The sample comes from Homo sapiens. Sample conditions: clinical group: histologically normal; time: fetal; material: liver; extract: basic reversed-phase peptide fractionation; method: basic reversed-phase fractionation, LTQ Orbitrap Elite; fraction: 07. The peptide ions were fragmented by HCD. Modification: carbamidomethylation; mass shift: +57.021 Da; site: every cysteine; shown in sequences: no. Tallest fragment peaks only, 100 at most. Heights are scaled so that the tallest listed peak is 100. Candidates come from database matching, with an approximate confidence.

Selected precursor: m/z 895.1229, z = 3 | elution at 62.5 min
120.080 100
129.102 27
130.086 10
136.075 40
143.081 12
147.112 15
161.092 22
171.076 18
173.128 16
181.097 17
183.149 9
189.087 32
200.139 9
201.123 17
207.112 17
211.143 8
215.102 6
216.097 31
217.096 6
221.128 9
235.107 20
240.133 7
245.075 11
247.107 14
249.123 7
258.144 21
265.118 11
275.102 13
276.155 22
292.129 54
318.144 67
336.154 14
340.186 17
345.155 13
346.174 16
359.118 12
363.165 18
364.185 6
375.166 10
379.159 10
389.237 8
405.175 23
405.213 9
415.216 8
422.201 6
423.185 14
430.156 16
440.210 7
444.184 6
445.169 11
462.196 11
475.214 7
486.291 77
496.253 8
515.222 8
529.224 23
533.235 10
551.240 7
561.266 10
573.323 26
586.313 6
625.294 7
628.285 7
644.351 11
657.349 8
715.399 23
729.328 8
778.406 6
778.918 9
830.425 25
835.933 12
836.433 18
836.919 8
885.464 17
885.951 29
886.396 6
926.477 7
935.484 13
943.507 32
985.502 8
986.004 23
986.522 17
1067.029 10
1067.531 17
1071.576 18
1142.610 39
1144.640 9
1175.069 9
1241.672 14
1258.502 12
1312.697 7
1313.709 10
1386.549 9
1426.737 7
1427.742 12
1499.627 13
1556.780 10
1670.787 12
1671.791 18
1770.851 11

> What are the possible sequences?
{"STFSQYTVVDENAVAKIDAASPLEK": 0.99}

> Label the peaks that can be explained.
120.080 [imm. F], 129.102 [y1-H2O], 130.086 [y1-NH3], 136.075 [imm. Y], 143.081 [int. AA], 147.112 [y1], 161.092 [a2], 171.076 [b2-H2O], 173.128 [int. TV-CO], 183.149 [int. PL-CO], 189.087 [b2], 200.139 [int. AK], 201.123 [int. TV], 207.112 [int. FS-CO], 211.143 [int. PL], 215.102 [int. VD], 216.097 [int. SQ], 217.096 [int. FS-H2O], 221.128 [int. TF-CO], 235.107 [int. FS], 245.075 [int. DE], 247.107 [int. YT-H2O], 249.123 [int. TF], 258.144 [y2-H2O], 265.118 [int. YT], 276.155 [y2], 292.129 [int. QY], 318.144 [b3-H2O], 336.154 [b3], 340.186 [int. PLE], 345.155 [int. FSQ-H2O], 346.174 [int. YTV-H2O], 359.118 [int. DEN], 363.165 [int. FSQ], 364.185 [int. YTV], 379.159 [int. SQY], 389.237 [y3], 405.175 [b4-H2O], 415.216 [int. TVVD], 423.185 [b4], 430.156 [int. DENA], 486.291 [y4], 533.235 [b5-H2O], 551.240 [b5], 573.323 [y5], 715.399 [y7], 830.425 [y8], 835.933 [y16++], 836.433 [y16++ isotope], 885.464 [y17++], 926.477 [y9-NH3], 943.507 [y9]